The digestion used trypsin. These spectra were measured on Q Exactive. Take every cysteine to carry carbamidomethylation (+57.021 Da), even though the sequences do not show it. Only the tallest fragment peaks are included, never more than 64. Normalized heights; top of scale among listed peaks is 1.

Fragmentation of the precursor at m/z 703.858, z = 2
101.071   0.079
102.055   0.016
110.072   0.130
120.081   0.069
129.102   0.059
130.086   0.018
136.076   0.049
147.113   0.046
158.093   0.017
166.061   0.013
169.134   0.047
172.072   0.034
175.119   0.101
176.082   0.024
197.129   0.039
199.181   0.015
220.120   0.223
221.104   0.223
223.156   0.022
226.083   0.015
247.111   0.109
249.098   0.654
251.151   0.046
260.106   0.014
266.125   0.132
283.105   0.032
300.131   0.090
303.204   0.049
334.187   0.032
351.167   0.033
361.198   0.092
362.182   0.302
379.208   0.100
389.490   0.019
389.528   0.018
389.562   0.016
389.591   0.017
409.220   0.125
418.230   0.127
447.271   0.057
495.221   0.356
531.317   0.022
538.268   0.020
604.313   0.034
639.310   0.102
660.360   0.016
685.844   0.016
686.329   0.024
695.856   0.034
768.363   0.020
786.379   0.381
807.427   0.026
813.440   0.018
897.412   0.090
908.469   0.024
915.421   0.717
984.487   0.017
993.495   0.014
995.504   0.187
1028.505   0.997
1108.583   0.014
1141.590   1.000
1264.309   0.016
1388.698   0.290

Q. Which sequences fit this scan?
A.
1. QHLIEFTESFR (confidence 0.99)

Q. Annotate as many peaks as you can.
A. y1 (175.119), y3 (409.220), y4 (538.268), y5 (639.310), y6 (786.379), y7 (915.421), y8 (1028.505), y9 (1141.590), b2 (266.125), b3 (379.208), y1-NH3 (158.093), y6-H2O (768.363), y7-H2O (897.412), b2-NH3 (249.098), b3-H2O (361.198), b3-NH3 (362.182), b5-NH3 (604.313), a1 (101.071), internal HL-CO (223.156), internal HL (251.151), E immonium (102.055), H immonium (110.072), F immonium (120.081)
Probable second peptide in the scan: GNQISTFEIDGVK, charge 2, m/z 704.36; its peaks: y1 (147.113), b2 (172.072), b3 (300.131), y3 (303.204), y4 (418.230), y5 (531.317), y6 (660.360), y7 (807.427), y8 (908.469), y9 (995.504), y10 (1108.583)